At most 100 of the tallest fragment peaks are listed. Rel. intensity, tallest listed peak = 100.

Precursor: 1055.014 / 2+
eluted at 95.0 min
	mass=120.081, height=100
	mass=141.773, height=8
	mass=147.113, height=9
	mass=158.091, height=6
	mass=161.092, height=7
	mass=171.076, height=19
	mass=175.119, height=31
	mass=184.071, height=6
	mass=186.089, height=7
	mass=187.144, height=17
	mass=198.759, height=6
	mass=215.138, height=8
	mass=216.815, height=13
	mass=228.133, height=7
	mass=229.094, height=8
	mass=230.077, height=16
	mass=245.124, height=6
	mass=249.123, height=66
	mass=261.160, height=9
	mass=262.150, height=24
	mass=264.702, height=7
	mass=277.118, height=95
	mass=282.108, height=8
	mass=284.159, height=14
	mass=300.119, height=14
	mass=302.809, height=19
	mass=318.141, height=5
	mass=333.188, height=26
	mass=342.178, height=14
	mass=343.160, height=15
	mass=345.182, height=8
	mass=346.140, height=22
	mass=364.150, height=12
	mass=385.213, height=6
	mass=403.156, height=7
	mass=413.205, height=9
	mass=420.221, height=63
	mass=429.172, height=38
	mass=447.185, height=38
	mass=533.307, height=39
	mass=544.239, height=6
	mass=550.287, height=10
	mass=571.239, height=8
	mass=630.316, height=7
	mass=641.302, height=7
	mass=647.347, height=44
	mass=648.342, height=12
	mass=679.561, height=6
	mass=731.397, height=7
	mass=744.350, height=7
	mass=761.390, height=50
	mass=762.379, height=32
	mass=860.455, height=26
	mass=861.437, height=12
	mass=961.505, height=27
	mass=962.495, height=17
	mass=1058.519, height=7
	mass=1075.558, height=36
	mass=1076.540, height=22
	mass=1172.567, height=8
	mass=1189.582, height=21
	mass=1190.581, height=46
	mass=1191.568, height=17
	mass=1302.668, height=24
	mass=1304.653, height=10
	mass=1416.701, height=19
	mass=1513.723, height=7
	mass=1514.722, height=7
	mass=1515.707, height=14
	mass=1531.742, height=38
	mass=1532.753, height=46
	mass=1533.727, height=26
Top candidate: FESTINN[Deamidated]LNNTVNNLSASR - 30%; else FESTIN[Deamidated]NLNNTVNNLSASR - 30%; else FESTINNLN[Deamidated]NTVNNLSASR - 15%; else FESTINNLNN[Deamidated]TVNNLSASR - 5%; else none of these - 20%
Measured neutral mass: 2108.013 Da
Peak labels (top candidate):
  120.081 imm F
  158.091 y1-NH3
  175.119 y1
  187.144 TI-CO internal
  215.138 TI internal
  228.133 IN internal
  229.094 NN internal
  230.077 NN[Deamidated] internal
  245.124 y2-NH3
  249.123 a2
  262.150 y2
  277.118 b2
  333.188 y3
  342.178 LNN internal
  343.160 INN[Deamidated] internal
  346.140 b3-H2O
  364.150 b3
  420.221 y4
  447.185 b4-H2O
  533.307 y5
  630.316 y6-NH3
  647.347 y6
  761.390 y7
  860.455 y8
  961.505 y9
  1058.519 y10-NH3
  1075.558 y10
  1172.567 y11-NH3
  1189.582 y11
  1302.668 y12
  1513.723 y14-H2O
  1514.722 y14-NH3
  1531.742 y14
  1532.753 y14+i

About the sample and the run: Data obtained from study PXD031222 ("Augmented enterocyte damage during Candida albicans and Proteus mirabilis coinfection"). Organisms in this study: Candida albicans and Proteus mirabilis HI4320. The sample: strain: HI4320; medium: KBM cell culture medium; treatment: none (unconditioned medium); time: 5 h. Proteolysis was carried out with trypsin. Mass spectrometer: Q Exactive HF.